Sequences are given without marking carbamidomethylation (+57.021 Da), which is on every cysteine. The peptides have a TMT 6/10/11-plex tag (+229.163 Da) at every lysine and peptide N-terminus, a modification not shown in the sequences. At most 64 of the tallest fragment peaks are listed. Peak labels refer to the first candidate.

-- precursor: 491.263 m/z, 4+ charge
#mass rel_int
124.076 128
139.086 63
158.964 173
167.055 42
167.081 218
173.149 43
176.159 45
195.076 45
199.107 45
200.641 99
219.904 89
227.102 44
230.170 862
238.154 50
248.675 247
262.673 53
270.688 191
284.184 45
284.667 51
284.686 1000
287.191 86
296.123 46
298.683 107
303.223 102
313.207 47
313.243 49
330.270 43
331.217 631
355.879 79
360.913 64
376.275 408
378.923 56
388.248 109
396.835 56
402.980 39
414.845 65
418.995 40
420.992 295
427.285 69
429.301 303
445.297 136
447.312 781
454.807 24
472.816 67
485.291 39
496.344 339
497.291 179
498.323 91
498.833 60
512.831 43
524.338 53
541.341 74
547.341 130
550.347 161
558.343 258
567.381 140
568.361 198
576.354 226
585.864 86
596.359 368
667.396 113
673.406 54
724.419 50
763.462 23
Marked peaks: 230.170 (tag ion); 303.223 (a1); 331.217 (b1); 376.275 (y1); 429.301 (y2-H2O); 447.312 (y2); 497.291 (b3-H3PO4); 512.831 (b6-H3PO4++); 550.347 (y6-H3PO4++); 558.343 (y3-H2O); 576.354 (y3); 585.864 (y7-H3PO4++); 596.359 (b4-H3PO4); 667.396 (b5-H3PO4); 673.406 (y4)
Best candidate: TPS(+79.97)VAKS(+79.97)PEAK 0.98
Modifications: phosphorylation on S3 and phosphorylation on S7
Calculated monoisotopic mass: 1961.0244 Da
Matched intensity: 46%
Cleavages seen: 5 of 10
Protein match: Ena/VASP-like protein (EVL, Q9UI08)
Precursor neutral mass: 1961.023 Da
Order not fixed by the main ion series: P2-S7

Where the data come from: Source species: Homo sapiens. The sample: material: EBV-immortalized B cells (peripheral blood and tumor-associated); extract: TiO2 phosphopeptide enrichment; fraction: 9. Enzymatic digestion was performed using trypsin. These are HCD spectra acquired on Orbitrap Fusion Lumos.